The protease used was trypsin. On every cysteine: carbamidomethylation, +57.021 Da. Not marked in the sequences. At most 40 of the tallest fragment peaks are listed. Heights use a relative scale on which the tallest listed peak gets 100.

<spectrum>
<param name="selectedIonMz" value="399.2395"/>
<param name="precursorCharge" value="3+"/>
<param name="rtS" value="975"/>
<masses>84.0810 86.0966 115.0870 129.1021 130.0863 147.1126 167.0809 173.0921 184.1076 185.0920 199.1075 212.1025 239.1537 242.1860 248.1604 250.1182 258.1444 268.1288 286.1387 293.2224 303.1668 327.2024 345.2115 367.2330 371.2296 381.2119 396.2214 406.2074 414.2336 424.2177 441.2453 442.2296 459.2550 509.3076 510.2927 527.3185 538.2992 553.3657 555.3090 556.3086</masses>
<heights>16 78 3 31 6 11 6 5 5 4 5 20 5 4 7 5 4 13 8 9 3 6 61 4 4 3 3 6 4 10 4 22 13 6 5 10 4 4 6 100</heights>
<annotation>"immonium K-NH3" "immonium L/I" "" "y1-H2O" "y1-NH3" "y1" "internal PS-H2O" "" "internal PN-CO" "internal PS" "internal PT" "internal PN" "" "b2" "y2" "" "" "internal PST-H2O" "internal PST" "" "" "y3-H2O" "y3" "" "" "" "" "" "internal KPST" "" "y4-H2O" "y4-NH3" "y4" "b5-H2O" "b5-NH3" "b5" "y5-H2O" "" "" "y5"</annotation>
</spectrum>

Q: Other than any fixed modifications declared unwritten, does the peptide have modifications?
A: None.

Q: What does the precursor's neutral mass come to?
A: It comes to 1194.697 Da, via (m/z − 1.00728) × 3.

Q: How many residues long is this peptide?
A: Residue count: 11.

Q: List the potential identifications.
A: IKPSTLPNPTK
Posterior probability: 0.99

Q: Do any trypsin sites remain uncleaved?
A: Zero.

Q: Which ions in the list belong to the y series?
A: y1, y2, y3, y4 and y5.